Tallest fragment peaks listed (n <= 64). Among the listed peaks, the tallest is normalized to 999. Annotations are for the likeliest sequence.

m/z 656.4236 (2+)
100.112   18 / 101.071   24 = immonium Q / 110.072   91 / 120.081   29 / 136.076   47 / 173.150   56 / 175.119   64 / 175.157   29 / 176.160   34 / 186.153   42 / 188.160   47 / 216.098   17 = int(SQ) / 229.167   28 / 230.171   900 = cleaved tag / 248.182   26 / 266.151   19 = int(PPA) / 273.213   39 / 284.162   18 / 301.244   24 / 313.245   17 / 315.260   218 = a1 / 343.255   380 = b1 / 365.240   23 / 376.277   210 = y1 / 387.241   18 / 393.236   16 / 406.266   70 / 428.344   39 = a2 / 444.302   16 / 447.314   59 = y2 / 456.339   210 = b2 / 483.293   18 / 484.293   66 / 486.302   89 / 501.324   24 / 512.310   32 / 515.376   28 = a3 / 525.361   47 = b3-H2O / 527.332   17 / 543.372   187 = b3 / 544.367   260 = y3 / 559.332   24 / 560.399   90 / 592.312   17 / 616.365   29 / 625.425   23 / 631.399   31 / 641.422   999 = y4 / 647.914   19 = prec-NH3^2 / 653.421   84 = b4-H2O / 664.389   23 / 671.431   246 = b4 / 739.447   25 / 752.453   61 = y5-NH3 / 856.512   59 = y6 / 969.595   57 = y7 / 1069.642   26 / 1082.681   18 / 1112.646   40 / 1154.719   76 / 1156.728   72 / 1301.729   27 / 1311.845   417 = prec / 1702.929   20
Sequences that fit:
1. [TMT6plex]-LLSQPPAK[TMT6plex], probability 0.99
Elemental formula: C55[13C]8H108N12[15N]2O15
Mass error: -0.1 ppm
Share of listed intensity explained: 75%
Backbone bonds with an ion: 7 of 7
Protein match: Histone-lysine N-methyltransferase, H3 lysine-36 specific (NSD1, Q96L73)
Location: 2538-2545
Order not fixed by the main ion series: none

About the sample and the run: The sample was obtained from Homo sapiens. The sample: strain: iPSC line with NKX2-1 GFP and SFTPC tdTomato reporters; material: iPSC-derived alveolar epithelial type 2 cells; genotype: doxycycline-inducible KRAS G12D in AAVS1; extract: whole proteome; tmt mix: doxycycline vs vehicle. Digestion: trypsin. Acquisition was done on Q Exactive HF-X. Fragment m/z values are singly charged equivalents where a charge could be assigned, and as recorded otherwise.